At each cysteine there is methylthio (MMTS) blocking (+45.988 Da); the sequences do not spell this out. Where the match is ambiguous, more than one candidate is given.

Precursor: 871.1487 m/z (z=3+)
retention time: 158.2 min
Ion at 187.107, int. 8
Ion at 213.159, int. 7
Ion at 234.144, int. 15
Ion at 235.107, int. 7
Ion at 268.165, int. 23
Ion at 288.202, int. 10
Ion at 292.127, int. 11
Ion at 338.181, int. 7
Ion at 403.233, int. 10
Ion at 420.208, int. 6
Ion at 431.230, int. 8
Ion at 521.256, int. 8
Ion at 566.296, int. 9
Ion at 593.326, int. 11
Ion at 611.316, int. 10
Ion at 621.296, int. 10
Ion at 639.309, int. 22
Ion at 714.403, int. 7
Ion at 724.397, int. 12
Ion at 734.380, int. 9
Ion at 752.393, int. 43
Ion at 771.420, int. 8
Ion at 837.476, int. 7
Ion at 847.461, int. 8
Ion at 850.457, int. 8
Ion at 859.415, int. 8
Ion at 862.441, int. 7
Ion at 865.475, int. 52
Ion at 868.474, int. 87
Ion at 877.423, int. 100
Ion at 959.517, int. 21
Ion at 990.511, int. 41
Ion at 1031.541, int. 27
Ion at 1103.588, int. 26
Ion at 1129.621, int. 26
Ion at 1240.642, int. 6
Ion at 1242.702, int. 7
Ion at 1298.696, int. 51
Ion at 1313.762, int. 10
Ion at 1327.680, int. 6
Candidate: LVDKLENFVALAPAVYPGPLLDEK
Match confidence: 90%
Other contenders: none
Formula: C123H195N27O35
Calculated mass: 2610.4309 Da
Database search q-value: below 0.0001
From protein: Sterol esterase 2 (YEH2, Q07950)
Location: 310-333
Protein's organism: Saccharomyces cerevisiae
Residues whose order the peaks leave open: L1-V2, D3-F8, V9-A10, P13-V15, P19-K24
What each peak is:
Ion at 187.107, int. 8 n/a
Ion at 213.159, int. 7 b2
Ion at 234.144, int. 15 n/a
Ion at 235.107, int. 7 n/a
Ion at 268.165, int. 23 PAV internal
Ion at 288.202, int. 10 n/a
Ion at 292.127, int. 11 n/a
Ion at 338.181, int. 7 n/a
Ion at 403.233, int. 10 n/a
Ion at 420.208, int. 6 n/a
Ion at 431.230, int. 8 PAVY internal
Ion at 521.256, int. 8 n/a
Ion at 566.296, int. 9 n/a
Ion at 593.326, int. 11 PGPLLD internal
Ion at 611.316, int. 10 n/a
Ion at 621.296, int. 10 n/a
Ion at 639.309, int. 22 n/a
Ion at 714.403, int. 7 y6
Ion at 724.397, int. 12 n/a
Ion at 734.380, int. 9 n/a
Ion at 752.393, int. 43 n/a
Ion at 771.420, int. 8 y7
Ion at 837.476, int. 7 n/a
Ion at 847.461, int. 8 n/a
Ion at 850.457, int. 8 y8-H2O
Ion at 859.415, int. 8 n/a
Ion at 862.441, int. 7 n/a
Ion at 865.475, int. 52 parent-NH3^3
Ion at 868.474, int. 87 y8
Ion at 877.423, int. 100 n/a
Ion at 959.517, int. 21 b8
Ion at 990.511, int. 41 n/a
Ion at 1031.541, int. 27 y9
Ion at 1103.588, int. 26 n/a
Ion at 1129.621, int. 26 b10
Ion at 1240.642, int. 6 n/a
Ion at 1242.702, int. 7 b11
Ion at 1298.696, int. 51 y12
Ion at 1313.762, int. 10 n/a
Ion at 1327.680, int. 6 n/a

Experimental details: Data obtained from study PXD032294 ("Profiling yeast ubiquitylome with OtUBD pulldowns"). The sample analysed here came from Saccharomyces cerevisiae. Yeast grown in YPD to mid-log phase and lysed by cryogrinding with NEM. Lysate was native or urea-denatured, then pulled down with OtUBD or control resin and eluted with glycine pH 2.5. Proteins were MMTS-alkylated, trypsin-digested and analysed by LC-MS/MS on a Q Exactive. Recorded for this sample: material: whole cell lysate, affinity pulldown eluate; medium: YPD; time: mid-exponential phase. enzyme=trypsin. The instrument was Q Exactive.